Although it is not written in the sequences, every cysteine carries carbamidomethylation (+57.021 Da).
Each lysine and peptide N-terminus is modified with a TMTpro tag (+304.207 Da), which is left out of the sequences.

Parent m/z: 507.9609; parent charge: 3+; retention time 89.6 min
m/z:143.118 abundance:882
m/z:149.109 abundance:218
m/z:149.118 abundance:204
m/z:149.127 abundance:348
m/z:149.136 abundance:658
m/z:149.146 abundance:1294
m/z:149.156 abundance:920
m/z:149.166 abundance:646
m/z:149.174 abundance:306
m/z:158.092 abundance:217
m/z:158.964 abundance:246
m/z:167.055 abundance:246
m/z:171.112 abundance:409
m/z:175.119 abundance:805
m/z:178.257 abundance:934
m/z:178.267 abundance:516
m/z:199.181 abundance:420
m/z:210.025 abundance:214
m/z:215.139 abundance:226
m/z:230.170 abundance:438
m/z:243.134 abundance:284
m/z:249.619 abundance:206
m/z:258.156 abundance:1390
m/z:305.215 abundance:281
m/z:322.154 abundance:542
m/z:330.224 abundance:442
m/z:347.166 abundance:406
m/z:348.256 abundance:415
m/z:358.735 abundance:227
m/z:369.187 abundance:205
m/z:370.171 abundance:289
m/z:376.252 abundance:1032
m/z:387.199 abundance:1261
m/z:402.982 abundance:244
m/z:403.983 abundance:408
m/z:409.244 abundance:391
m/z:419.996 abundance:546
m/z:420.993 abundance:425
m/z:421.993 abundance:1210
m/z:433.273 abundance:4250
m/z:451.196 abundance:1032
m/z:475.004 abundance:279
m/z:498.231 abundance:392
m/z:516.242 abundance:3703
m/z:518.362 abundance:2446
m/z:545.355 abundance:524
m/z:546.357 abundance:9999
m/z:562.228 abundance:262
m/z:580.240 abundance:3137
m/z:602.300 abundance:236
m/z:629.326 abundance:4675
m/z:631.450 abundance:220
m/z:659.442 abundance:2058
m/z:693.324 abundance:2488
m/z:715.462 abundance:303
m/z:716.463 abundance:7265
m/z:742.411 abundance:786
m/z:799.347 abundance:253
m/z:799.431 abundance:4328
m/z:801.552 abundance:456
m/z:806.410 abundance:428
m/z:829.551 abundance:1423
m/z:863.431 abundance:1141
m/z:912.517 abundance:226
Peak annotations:
y1	175.119
y2	322.154
y3	451.196
y4	580.240
y5	693.324
y5(2+)	347.166
y6	806.410
y7	863.431
b1	376.252
b2	433.273
b3	546.357
b4	659.442
b5	716.463
b6	829.551
y1-NH3	158.092
y2-CH4SO	258.156
y3-CH4SO	387.199
y4-CH4SO	516.242
y4-H2O	562.228
y5-CH4SO	629.326
y6-CH4SO	742.411
y7-CH4SO	799.431
y8-CH4SO	912.517
a1	348.256
a3	518.362
a4	631.450
a6	801.552
GL-CO internal	143.118
GL internal	171.112
LE-CO internal	215.139
LE internal	243.134
intact tag	305.215
Sequence: AGLLGLLEEM(ox)R (confidence 99%)
Modifications: oxidation on M10
Monoisotopic mass: 1520.8557 Da
Precursor error: +3.4 ppm
Share of listed intensity explained: 80%
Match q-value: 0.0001
Observed mass: 1520.861 Da

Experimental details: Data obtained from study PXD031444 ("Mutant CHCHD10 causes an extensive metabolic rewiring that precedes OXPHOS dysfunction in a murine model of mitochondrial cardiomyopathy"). The sample material stems from Mus musculus. Sample conditions: material: heart. For digestion, trypsin was used. Setup: Orbitrap Fusion Lumos, HCD.